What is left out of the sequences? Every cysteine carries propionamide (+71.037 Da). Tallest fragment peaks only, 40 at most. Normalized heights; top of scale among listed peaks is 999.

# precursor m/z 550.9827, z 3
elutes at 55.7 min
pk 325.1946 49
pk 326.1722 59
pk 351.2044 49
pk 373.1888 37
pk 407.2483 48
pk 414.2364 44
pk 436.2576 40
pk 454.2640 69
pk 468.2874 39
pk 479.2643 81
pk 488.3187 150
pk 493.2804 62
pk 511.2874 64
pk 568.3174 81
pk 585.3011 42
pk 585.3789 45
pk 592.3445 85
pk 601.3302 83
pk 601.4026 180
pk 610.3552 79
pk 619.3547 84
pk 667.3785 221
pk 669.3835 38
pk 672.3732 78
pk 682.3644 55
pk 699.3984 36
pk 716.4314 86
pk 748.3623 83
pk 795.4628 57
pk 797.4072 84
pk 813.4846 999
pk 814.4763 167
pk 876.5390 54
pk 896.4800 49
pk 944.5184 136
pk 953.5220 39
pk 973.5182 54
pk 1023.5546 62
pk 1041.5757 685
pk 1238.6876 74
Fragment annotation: 488.3187 -> y4 | 601.4026 -> y5 +L | 716.4314 -> y6 +D | 813.4846 -> y7 +P | 407.2483 -> y7²⁺ | 944.5184 -> y8 +M | 1041.5757 -> y9 +P | 619.3547 -> y11²⁺ +PV | 414.2364 -> b4 | 511.2874 -> b5 +P | 610.3552 -> b6 +V | 699.3984 -> y6-NH3 | 795.4628 -> y7-H2O | 1023.5546 -> y9-H2O | 326.1722 -> b3-NH3 | 493.2804 -> b5-H2O | 592.3445 -> b6-H2O | 454.2640 -> internal PDLK | 667.3785 -> internal PDLKNV
Interpretation: LQTAPVPMPDLKNVK (very strong)
Mods: none
Theoretical neutral mass: 1649.9175 Da
Mass error: +5.3 ppm
Backbone bonds with an ion: 8 of 14
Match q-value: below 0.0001
Protein match: Microtubule-associated protein tau (MAPT, P10636)
Taxon: Homo sapiens
Precursor neutral mass: 1649.926 Da
Order not fixed by the main ion series: L1-A4, K12-K15

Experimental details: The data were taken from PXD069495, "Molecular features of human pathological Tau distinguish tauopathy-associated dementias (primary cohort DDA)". organism=Homo sapiens. Experimental condition: material: cerebral cortex; clinical group: chronic traumatic encephalopathy; extract: sarkosyl-insoluble fraction. Digestion: trypsin. The data come from timsTOF Pro.